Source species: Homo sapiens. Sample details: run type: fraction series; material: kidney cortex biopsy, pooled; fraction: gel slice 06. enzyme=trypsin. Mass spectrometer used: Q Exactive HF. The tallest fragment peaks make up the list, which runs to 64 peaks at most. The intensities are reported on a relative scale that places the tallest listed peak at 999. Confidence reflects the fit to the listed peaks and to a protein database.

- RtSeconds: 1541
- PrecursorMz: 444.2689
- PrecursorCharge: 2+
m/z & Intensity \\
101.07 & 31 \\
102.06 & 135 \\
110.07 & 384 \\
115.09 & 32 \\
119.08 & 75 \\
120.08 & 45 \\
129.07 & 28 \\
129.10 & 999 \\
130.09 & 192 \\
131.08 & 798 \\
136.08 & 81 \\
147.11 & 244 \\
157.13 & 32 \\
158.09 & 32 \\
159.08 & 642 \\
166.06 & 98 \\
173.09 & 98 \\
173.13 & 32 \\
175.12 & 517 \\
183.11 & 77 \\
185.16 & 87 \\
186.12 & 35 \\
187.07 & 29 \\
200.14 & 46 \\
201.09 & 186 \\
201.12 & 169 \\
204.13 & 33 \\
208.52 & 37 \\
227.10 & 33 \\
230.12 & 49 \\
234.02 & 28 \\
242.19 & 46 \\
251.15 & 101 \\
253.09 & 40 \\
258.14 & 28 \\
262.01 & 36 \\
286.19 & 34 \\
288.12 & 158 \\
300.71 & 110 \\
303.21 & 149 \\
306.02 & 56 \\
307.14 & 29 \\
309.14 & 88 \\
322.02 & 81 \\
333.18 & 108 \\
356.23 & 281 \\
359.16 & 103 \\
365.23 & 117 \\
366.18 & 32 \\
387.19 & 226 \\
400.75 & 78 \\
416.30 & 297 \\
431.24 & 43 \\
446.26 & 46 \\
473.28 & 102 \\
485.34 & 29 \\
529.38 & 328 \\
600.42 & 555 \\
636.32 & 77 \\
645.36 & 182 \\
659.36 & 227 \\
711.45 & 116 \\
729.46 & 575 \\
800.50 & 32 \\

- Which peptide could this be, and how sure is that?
  * SAEAILKR (99%)

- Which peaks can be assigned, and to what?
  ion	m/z
a2	131.08
b2	159.08
y6	729.46
y5	600.42
y1	175.12
y4	529.38
y3	416.30
y6-H2O^2+	356.23
int AE	201.09
b3	288.12
y2	303.21
immonium E	102.06
y6^2+	365.23
y6-H2O	711.45
y5^2+	300.71
b4	359.16
int AE-CO	173.09
y7^2+	400.75
int LK	242.19
y2-NH3	286.19
y1-NH3	158.09
y7	800.50

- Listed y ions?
  y1, y2, y3, y4, y5, y6 and y7.

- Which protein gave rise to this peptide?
  Rabankyrin-5 (ANKFY1, Q9P2R3), residues 852 to 859.